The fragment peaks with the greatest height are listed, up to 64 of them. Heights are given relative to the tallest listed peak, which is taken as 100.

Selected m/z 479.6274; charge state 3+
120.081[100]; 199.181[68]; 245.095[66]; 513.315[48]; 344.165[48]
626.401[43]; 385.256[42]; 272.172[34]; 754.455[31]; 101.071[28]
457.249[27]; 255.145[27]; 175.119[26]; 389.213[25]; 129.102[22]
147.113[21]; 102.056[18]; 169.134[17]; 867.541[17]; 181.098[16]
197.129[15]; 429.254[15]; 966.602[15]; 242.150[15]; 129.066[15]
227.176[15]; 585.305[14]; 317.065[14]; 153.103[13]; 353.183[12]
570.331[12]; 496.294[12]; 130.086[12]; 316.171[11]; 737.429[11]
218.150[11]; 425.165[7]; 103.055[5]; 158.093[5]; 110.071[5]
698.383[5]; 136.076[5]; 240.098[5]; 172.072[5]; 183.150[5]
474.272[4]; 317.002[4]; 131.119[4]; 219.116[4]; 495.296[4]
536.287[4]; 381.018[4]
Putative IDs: {"LLPM(ox)VIQLQLPR": 0.99}
Modifications: oxidation on M4
Precursor mass error: +1.3 ppm
Share of listed intensity explained: 60%
Bond coverage: 9 of 11
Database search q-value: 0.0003
Organism: Homo sapiens
Stretches of unproven order: P3-M4
Peak assignments:
120.081[100] (n/a); 199.181[68] (a2); 245.095[66] (int(PM(ox))); 513.315[48] (y4); 344.165[48] (int(PM(ox)V))
626.401[43] (y5); 385.256[42] (y3); 272.172[34] (y2); 754.455[31] (y6); 101.071[28] (Imm-Q)
457.249[27] (int(LPM(ox)V)); 255.145[27] (y2-NH3); 175.119[26] (y1); 389.213[25] (n/a); 129.102[22] (n/a)
147.113[21] (n/a); 102.056[18] (n/a); 169.134[17] (n/a); 867.541[17] (y7); 181.098[16] (n/a)
197.129[15] (n/a); 429.254[15] (n/a); 966.602[15] (y8); 242.150[15] (int(IQ)); 129.066[15] (n/a)
227.176[15] (b2); 585.305[14] (int(PM(ox)VIQ)); 317.065[14] (n/a); 153.103[13] (n/a); 353.183[12] (n/a)
570.331[12] (b5); 496.294[12] (y4-NH3); 130.086[12] (n/a); 316.171[11] (n/a); 737.429[11] (y6-NH3)
218.150[11] (n/a); 425.165[7] (n/a); 103.055[5] (n/a); 158.093[5] (y1-NH3); 110.071[5] (n/a)
698.383[5] (n/a); 136.076[5] (n/a); 240.098[5] (n/a); 172.072[5] (n/a); 183.150[5] (n/a)
474.272[4] (n/a); 317.002[4] (n/a); 131.119[4] (n/a); 219.116[4] (n/a); 495.296[4] (n/a)
536.287[4] (n/a); 381.018[4] (n/a)

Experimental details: Sampled organism(s): Homo sapiens. Proteins were cut into peptides with trypsin. Acquired on Q Exactive HF with HCD.